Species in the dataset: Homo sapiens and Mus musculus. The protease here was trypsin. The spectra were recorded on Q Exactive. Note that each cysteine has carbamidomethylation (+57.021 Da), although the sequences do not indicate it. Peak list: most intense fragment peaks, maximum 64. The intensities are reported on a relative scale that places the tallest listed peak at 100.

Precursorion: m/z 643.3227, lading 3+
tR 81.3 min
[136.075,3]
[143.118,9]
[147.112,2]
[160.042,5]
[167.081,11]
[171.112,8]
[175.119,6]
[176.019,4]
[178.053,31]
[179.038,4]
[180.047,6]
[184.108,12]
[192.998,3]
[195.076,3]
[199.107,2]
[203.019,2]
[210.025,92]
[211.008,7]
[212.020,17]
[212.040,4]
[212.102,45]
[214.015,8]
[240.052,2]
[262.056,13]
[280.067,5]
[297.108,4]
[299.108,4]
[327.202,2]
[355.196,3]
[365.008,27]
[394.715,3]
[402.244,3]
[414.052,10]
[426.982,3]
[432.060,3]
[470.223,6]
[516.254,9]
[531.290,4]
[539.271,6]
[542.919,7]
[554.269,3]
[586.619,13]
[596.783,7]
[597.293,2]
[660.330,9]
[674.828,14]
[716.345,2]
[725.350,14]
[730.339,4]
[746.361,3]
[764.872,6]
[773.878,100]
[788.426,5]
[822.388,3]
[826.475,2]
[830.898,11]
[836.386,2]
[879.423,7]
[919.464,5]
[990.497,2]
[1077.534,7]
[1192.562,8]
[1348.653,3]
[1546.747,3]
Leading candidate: VAPNPTGVDSAMKEEVQR - secure, 99%
PTMs: none
Chemical formula: C80H134N24O29S
Mass error: -0.3 ppm
Matched intensity: 43%
Bond coverage: 14 of 17
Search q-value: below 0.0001
Taxon: Homo sapiens
Stretches of unproven order: V1-A2, G7-V8, V16-Q17
Peak identities: 175.119 y1 | 402.244 y3 | 531.290 y4 | 660.330 y5 | 788.426 y6 | 394.715 y6²⁺ | 919.464 y7 | 990.497 y8 | 1077.534 y9 | 539.271 y9²⁺ | 1192.562 y10 | 596.783 y10²⁺ | 1348.653 y12 | 674.828 y12²⁺ | 725.350 y13²⁺ | 1546.747 y14 | 773.878 y14²⁺ | 830.898 y15²⁺ | 554.269 y15³⁺ | 879.423 y16²⁺ | 586.619 y16³⁺ | 171.112 b2 | 716.345 y13-H2O²⁺ | 764.872 y14-H2O²⁺ | 822.388 y15-NH3²⁺ | 143.118 a2 | 355.196 internal PTGV | 470.223 internal PTGVD